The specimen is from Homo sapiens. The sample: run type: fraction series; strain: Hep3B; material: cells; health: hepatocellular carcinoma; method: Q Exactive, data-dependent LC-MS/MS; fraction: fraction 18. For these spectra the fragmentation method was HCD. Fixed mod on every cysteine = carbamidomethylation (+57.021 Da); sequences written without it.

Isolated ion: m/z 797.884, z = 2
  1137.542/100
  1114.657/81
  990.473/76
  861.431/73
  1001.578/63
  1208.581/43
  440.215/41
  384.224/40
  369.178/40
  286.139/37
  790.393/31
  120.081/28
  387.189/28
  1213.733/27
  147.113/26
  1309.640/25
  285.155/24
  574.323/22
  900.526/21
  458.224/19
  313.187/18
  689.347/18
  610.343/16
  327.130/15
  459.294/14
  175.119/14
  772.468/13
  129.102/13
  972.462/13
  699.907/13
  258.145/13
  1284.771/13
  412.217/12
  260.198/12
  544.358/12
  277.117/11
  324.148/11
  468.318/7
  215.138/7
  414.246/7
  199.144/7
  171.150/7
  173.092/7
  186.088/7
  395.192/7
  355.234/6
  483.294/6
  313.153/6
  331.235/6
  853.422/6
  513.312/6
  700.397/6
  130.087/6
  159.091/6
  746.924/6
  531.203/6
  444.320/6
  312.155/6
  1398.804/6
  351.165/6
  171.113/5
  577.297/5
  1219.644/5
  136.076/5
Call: DGLTAFEATDN[+0.9840]QAIK (confidence 0.95)
Modifications: deamidation on N11 | Elemental formula: C68H107N17O27 | Monoisotopic mass: 1593.7522 Da | Observed mass: 1593.753 Da
Interpreted peaks:
y1	147.11
y2	260.20
y3	331.24
y4	459.29
y5	574.32
y6	689.35
y7	790.39
y8	861.43
y9	990.47
y10	1137.54
y11	1208.58
y12	1309.64
b3	286.14
b4	387.19
b5	458.22
y1-H2O	129.10
y1-NH3	130.09
y9-H2O	972.46
b4-H2O	369.18
b5-H2O	440.22
a3	258.15
internal-GL	171.11
internal-TA	173.09
internal-LT	215.14
internal-FE	277.12
internal-QAI	313.19
imm. F	120.08